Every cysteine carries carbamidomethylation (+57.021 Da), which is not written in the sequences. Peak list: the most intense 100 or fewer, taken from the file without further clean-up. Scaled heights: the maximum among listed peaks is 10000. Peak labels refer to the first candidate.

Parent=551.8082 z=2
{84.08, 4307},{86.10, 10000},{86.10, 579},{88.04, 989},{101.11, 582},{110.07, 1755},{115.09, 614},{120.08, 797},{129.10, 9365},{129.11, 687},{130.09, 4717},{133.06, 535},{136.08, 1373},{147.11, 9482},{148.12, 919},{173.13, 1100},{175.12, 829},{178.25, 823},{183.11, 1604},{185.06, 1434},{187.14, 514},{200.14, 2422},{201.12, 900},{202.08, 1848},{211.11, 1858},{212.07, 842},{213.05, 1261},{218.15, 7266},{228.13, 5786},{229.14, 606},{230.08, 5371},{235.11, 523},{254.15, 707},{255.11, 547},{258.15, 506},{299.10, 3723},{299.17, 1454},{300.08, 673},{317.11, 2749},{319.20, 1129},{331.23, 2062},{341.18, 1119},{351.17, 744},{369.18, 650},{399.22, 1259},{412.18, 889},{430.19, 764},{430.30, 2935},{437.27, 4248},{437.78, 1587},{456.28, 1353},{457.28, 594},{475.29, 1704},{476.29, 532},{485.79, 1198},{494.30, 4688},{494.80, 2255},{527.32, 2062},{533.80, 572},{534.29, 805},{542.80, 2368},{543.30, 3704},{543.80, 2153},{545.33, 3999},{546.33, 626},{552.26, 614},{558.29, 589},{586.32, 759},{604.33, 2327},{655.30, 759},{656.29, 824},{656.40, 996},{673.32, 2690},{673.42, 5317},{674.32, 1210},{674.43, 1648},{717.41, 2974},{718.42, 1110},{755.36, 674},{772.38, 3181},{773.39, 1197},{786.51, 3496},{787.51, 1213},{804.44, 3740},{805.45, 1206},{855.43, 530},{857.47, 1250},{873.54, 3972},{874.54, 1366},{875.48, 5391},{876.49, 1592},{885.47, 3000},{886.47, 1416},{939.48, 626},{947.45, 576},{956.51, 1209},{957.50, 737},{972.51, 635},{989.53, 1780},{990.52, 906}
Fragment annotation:
- 147.11: y1 +K
- 218.15: y2 +A
- 331.23: y3 +L
- 430.30: y4 +V
- 545.33: y5 +D
- 673.42: y6 +K
- 786.51: y7 +L
- 873.54: y8 +S
- 437.27: y8++
- 494.30: y9++ +N
- 230.08: b2 +DN
- 317.11: b3 +S
- 430.19: b4 +L
- 558.29: b5 +K
- 673.32: b6 +D
- 772.38: b7 +V
- 885.47: b8 +L
- 956.51: b9 +A
- 129.10: y1-H2O
- 130.09: y1-NH3
- 200.14: y2-H2O
- 201.12: y2-NH3
- 527.32: y5-H2O
- 656.40: y6-NH3
- 485.79: y9-NH3++
- 212.07: b2-H2O
- 213.05: b2-NH3
- 299.10: b3-H2O
- 300.08: b3-NH3
- 412.18: b4-H2O
- 655.30: b6-H2O
- 656.29: b6-NH3
- 755.36: b7-NH3
- 939.48: b9-NH3
- 88.04: a1
- 202.08: a2
- 857.47: a8
- 542.80: precursor-H2O++
- 543.30: precursor-NH3++
- 399.22: int DVLA
- 456.28: int LKDV
- 84.08: imm. K-NH3
- 86.10: imm. L/I
- 101.11: imm. K
- 148.12: y1 M+1
- 437.78: y8++ M+1
- 457.28: int LKDV M+1
- 494.80: y9++ M+1
- 543.80: precursor-NH3++ M+1
- 546.33: y5 M+1
- 674.32: b6 M+1
- 674.43: y6 M+1
- 773.39: b7 M+1
- 787.51: y7 M+1
- 874.54: y8 M+1
- 886.47: b8 M+1
- 957.50: b9 M+1
Shortlist:
1) DNSLKDVLAK: 0.99
Molecular formula: C47H83N13O17; Bonds covered: 9 of 9; Precursor neutral mass: 1101.602 Da; Order not shown by the fragments: none
Another precursor seems to contribute: LNASLEGVATK, 2+, precursor 551.81. Ions: b2 228.13, b3 299.17, y3 319.20, y5 475.29, y6 604.33, y7 717.41, y8 804.44, y9 875.48, y10 989.53

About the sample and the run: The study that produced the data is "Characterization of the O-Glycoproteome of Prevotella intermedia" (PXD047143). Taxon: Prevotella intermedia ATCC 25611 = DSM 20706. Experimental condition: strain: ATCC 25611. Protein cleavage by trypsin. Which instrument? Orbitrap Fusion Lumos.